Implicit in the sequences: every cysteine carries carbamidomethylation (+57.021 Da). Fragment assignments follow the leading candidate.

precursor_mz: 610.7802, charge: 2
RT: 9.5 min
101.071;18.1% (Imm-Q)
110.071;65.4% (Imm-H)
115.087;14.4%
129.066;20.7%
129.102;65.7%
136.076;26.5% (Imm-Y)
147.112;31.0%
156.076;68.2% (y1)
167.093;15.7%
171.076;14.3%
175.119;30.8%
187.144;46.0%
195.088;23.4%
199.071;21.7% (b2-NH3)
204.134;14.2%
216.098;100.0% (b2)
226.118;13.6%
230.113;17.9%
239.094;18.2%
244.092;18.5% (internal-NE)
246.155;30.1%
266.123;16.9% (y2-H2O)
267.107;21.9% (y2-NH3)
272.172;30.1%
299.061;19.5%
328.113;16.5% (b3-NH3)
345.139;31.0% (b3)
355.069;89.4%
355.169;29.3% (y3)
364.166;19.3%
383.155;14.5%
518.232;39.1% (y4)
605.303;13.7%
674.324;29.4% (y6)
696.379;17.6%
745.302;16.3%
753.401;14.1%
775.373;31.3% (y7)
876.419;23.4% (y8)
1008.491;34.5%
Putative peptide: TNETTGVYAQH
Probability correct: 99%
Alternative assignments: none in contention
Modified residues: none | Elemental formula: C51H77N15O20 | Theoretical neutral mass: 1219.5469 Da | Bonds covered: 7 of 10 | Neutral mass: 1219.546 Da | Order taken from the database: T1-N2, G6-V7, A9-Q10

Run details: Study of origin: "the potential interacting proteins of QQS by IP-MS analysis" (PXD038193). Species sampled: Arabidopsis thaliana. The sample: material: anthers; time: flower stage 12-15; genotype: QQS overexpression (35S:QQS-Flag); extract: anti-FLAG immunoprecipitation. The sample was digested using trypsin. Peptides were fragmented with HCD and the spectra were recorded on LTQ.